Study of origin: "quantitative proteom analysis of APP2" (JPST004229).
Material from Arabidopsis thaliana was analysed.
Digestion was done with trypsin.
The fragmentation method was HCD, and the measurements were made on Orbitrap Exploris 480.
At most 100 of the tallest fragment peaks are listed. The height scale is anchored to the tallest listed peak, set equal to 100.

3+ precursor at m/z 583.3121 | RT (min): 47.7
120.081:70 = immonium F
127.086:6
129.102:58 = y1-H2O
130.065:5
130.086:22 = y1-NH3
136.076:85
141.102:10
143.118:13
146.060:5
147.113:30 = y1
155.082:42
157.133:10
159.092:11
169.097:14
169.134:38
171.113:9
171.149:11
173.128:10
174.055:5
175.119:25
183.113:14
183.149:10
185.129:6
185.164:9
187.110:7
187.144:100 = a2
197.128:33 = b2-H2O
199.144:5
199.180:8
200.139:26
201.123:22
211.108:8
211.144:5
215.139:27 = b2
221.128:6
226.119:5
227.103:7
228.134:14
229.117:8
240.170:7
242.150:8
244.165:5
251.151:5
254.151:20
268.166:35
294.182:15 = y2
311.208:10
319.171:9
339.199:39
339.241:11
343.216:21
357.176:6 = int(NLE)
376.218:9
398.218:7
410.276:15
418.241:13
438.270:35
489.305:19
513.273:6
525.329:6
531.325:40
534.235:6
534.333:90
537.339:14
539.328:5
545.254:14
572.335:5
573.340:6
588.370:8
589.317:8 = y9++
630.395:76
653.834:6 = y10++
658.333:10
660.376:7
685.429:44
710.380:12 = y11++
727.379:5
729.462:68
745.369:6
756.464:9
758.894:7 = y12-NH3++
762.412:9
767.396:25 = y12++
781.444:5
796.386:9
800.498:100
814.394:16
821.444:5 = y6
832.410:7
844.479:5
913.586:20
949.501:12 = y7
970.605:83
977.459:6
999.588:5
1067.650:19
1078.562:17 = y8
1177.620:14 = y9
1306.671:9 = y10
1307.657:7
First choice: TLNLEVEQLREEFK
Confidence in the match: 0.99
Modified residues: none | Monoisotopic mass: 1746.9152 Da | Error: -0.4 ppm | Matched intensity: 25% | Backbone bonds with an ion: 9 of 13 | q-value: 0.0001
Probable second peptide in the scan: VPGLAVVIVGSR, 2+, precursor 583.87. Ions: y1 175.119, b3 254.151, y3 319.171, y4 418.241, b5 438.270, y5 531.325, b6 537.339, y6 630.395, y7 729.462, y8 800.498, y9 913.586, y10 970.605, y11 1067.650